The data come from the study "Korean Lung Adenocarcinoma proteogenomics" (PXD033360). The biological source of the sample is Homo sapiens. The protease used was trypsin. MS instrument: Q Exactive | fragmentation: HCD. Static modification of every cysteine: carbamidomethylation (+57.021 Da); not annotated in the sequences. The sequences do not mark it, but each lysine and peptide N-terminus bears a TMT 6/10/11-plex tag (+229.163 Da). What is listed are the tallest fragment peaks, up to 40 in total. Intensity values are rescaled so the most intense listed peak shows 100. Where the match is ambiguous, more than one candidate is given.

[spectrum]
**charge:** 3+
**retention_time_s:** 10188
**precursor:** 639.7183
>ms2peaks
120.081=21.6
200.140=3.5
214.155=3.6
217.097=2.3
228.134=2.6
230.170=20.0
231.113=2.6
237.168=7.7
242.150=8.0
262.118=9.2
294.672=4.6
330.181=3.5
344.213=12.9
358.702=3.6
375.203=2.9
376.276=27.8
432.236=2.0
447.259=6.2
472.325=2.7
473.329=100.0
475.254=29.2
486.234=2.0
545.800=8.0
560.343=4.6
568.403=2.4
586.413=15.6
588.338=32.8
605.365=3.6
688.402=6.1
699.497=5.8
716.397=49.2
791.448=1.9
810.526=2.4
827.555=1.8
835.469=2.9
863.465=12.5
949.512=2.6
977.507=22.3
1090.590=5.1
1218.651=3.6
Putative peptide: NMLQFNLQILPK [very strong]
Mods: only the fixed ones | Mass error: +0.4 ppm | Matched intensity: 92%
Annotation:
376.276 → y1
473.329 → y2
237.168 → y2²⁺
586.413 → y3
699.497 → y4
827.555 → y5
344.213 → b1
475.254 → b2
588.338 → b3
716.397 → b4
863.465 → b5
977.507 → b6
1090.590 → b7
1218.651 → b8
568.403 → y3-H2O
810.526 → y5-NH3
447.259 → a2
560.343 → a3
688.402 → a4
835.469 → a5
949.512 → a6
200.140 → internal NL-CO
214.155 → internal LQ-CO
228.134 → internal NL
242.150 → internal LQ
262.118 → internal FN
375.203 → internal FNL
120.081 → imm. F
230.170 → tag ion